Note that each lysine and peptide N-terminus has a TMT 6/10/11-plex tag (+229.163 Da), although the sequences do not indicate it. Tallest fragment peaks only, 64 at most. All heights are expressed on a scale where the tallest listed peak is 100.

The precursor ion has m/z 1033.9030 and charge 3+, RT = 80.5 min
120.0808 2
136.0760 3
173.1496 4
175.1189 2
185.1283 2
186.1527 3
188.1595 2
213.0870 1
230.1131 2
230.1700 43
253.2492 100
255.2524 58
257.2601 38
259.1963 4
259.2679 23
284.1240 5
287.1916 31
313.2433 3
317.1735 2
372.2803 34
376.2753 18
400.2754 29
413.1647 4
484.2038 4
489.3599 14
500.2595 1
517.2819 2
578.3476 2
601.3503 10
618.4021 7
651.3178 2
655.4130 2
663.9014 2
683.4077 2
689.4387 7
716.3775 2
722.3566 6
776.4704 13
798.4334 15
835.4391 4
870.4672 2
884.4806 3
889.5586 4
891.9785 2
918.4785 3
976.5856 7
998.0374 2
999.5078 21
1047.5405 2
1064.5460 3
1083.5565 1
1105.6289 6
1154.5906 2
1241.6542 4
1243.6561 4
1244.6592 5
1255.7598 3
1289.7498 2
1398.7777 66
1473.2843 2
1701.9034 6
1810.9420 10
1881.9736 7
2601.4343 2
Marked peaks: 376.2753 (y1 +K), 489.3599 (y2 +L), 618.4021 (y3 +E), 689.4387 (y4 +A), 776.4704 (y5 +S), 889.5586 (y6 +L), 976.5856 (y7 +S), 1105.6289 (y8 +E), 1289.7498 (y10 +AI), 1701.9034 (y14), 287.1916 (b1 +G), 400.2754 (b2 +I), 683.4077 (b4 +PW), 798.4334 (b5 +D), 578.3476 (b6^2 +K), 1398.7777 (b8 +QD), 1810.9420 (b12), 1881.9736 (b13 +A), 998.0374 (b14^2 +I), 1241.6542 (b19^2), 601.3503 (y9-17^2), 259.1963 (a1), 372.2803 (a2), 655.4130 (a4), 185.1283 (int(AI)), 213.0870 (int(DP)), 284.1240 (int(PGE)), 413.1647 (int(PGEE)), 484.2038 (int(PGEEA)), 716.3775 (int(DKQD)), 884.4806 (int(PWDKQ)), 999.5078 (int(PWDKQD)), 230.1700 (whole tag)
What it could be: {"GIPWDKQDPGEEAIESLSAELK": 0.99}
Elemental formula: C130[13C]12H226N29[15N]3O44 | Monoisotopic mass: 3098.6744 Da | Mass error: +4.1 ppm | Matched intensity: 57% | Backbone bonds with an ion: 16 of 21 | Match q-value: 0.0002 | Protein: Poly [ADP-ribose] polymerase (KIW84_074439, A0A9D4VTX5) | Protein's organism: Pisum sativum | Order taken from the database: P3-W4, Q7-D8, P9-E12

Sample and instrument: The sample material stems from Lathyrus oleraceus subsp. oleraceus. Experimental condition: material: seed protein isolate. The peptides result from digestion with trypsin. MS used: Q Exactive.